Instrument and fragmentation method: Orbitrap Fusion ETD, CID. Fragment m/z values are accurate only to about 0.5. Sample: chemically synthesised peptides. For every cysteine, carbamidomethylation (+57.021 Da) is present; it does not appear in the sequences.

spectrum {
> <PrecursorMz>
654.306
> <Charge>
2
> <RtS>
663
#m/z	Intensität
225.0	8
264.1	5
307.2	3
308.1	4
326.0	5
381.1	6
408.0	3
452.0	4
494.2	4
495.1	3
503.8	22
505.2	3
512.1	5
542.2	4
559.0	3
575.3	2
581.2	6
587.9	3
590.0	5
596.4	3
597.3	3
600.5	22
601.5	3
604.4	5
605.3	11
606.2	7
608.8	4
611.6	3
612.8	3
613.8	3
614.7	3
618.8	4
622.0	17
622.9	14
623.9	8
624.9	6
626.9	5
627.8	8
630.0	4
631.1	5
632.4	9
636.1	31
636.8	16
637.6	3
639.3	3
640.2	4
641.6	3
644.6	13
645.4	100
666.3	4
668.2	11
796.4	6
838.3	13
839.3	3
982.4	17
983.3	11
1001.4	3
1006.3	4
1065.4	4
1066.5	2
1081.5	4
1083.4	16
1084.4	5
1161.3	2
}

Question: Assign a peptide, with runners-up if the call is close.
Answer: SHTGEKPYTCK
Estimated confidence: high

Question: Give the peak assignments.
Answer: 225.0 is b2, 307.2 is y2, 308.1 is b3-H2O, 326.0 is b3, 408.0 is y3, 494.2 is b5-H2O, 512.1 is b5, 542.2 is y9 2+, 640.2 is b6, 645.4 is precursor-H2O 2+, 668.2 is y5, 796.4 is y6, 982.4 is y8, 983.3 is y8 iso1, 1001.4 is b9, 1065.4 is y9-H2O, 1066.5 is y9-H2O iso1, 1083.4 is y9, 1084.4 is y9 iso1, 1161.3 is b10